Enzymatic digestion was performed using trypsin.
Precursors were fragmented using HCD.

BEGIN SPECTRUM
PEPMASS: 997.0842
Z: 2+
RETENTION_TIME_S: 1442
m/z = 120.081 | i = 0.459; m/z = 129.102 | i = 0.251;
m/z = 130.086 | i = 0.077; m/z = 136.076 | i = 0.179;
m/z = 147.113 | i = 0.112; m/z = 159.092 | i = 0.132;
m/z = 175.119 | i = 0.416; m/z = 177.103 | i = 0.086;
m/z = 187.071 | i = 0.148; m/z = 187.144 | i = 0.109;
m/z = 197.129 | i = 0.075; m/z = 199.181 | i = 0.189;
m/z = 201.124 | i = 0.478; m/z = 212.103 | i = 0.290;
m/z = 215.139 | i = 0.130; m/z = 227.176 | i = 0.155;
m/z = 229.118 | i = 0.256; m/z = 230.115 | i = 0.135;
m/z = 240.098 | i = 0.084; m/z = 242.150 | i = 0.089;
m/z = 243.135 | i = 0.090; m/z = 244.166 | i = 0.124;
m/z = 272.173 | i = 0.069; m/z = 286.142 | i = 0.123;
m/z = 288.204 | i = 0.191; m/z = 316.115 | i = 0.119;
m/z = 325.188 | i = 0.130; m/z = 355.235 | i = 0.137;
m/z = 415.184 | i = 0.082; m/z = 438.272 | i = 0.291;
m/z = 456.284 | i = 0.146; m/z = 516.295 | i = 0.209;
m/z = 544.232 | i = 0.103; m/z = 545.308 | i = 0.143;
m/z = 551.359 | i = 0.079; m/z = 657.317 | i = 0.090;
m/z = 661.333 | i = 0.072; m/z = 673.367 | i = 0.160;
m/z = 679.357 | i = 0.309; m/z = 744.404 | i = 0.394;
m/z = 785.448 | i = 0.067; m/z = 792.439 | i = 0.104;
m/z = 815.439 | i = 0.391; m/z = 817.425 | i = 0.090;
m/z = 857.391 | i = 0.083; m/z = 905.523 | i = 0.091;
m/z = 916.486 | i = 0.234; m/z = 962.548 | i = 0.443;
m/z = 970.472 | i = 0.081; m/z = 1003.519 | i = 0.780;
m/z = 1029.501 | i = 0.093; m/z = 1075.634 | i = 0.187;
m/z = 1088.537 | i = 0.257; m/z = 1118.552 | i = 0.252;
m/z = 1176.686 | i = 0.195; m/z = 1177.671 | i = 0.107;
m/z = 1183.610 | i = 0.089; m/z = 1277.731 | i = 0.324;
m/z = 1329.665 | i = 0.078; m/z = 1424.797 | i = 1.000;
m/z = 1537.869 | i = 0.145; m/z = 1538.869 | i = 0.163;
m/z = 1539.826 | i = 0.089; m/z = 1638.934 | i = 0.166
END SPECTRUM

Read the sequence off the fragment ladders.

The uncharged mass of the precursor at m/z 997.0842 (2+) is 1992.154 Da.

Reading from the C-terminal end, the y series starts at water plus a proton (19.018):
y1 175.119: +156.101 = R
y2 272.173: +97.054 = P
y4 516.295: +244.122 = a gap that could be F + P, or L/I + M
y5 679.357: +163.062 = Y
y6 792.439: +113.082 = L/I
y7 905.523: +113.084 = L/I
y8 962.548: +57.025 = G
y9 1075.634: +113.086 = L/I
y10 1176.686: +101.052 = T
y11 1277.731: +101.045 = T
y12 1424.797: +147.066 = F
y13 1537.869: +113.072 = L/I
y14 1638.934: +101.065 = T
End of the y ladder to MH+: 354.23 = an unassigned stretch

b fragments, read from the N-terminus, starting with one proton (1.007):
b2 227.176: +226.169 = perhaps L/I + L/I
b3 355.235: +128.059 = Q
b4 456.284: +101.049 = T

Together the steps give {226.169}QTLFTTLGLLY{244.122}PR, with each open stretch written as its mass. Read L as L or I.

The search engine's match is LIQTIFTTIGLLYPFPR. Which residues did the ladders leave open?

LI accounts for the 226.169 gap (calc. 226.168).
PF accounts for the 244.122 gap (calc. 244.121).
Peptide mass: 1992.145 Da (calculated).

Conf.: high, 99%
Ion assignments: immonium F = 120.081 | immonium Y = 136.076 | y1 = 175.119 | internal TI-CO = 187.144 | internal TI-H2O = 197.129 | a2 = 199.181 | internal QT-H2O = 212.103 | internal TI = 215.139 | b2 = 227.176 | internal QT = 230.115 | internal IQ = 242.150 | y2 = 272.173 | b3 = 355.235 | b4-H2O = 438.272 | b4 = 456.284 | y4 = 516.295 | b5-H2O = 551.359 | y5 = 679.357 | y6 = 792.439 | y7 = 905.523 | y8 = 962.548 | y9 = 1075.634 | y10 = 1176.686 | y11 = 1277.731 | y12 = 1424.797 | y13 = 1537.869 | y13 isotope = 1538.869 | y14 = 1638.934